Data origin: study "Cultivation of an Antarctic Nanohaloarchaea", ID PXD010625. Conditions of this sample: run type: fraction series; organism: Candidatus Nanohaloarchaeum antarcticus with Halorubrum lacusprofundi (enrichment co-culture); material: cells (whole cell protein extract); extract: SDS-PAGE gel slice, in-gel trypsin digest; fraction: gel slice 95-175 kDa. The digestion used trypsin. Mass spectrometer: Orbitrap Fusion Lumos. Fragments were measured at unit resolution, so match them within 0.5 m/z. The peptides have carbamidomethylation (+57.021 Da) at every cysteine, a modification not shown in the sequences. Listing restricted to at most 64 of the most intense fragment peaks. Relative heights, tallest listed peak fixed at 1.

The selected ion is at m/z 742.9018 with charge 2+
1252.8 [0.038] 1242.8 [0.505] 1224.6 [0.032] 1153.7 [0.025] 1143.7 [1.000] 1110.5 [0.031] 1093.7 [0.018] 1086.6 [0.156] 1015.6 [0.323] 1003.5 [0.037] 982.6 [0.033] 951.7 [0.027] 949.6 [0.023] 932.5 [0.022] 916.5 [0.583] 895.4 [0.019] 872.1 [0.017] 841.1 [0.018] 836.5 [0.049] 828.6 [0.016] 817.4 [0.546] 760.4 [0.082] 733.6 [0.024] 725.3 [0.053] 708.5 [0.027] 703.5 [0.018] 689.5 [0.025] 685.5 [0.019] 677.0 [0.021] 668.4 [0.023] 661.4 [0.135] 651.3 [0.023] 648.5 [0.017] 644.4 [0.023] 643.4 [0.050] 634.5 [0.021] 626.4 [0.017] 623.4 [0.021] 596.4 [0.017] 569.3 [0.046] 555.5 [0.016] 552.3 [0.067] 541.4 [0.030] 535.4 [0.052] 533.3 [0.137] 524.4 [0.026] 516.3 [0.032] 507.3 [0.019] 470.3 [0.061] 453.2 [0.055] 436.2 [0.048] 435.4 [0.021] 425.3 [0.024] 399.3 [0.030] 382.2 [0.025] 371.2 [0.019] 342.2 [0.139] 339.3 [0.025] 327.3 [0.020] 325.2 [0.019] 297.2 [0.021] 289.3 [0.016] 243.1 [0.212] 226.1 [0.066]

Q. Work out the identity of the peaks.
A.
ion	m/z
y(3)	289.3
y(4)	436.2
y(5)	533.3
y(6)	661.4
y(7)	760.4
y(8)	817.4
y(9)	916.5
y(10)	1015.6
y(11)	1086.6
y(12)	1143.7
y(13)	1242.8
b(2)	243.1
b(3)	342.2
b(4)	399.3
b(5)	470.3
b(6)	569.3
b(7)	668.4
y(5)-NH3	516.3
y(6)-H2O	643.4
b(2)-NH3	226.1
b(3)-NH3	325.2
b(4)-NH3	382.2
b(5)-NH3	453.2
b(6)-NH3	552.3
b(7)-NH3	651.3
b(8)-NH3	708.5
a(6)	541.4

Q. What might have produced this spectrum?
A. NQVGAVVGVQPFGGR
How sure: 99%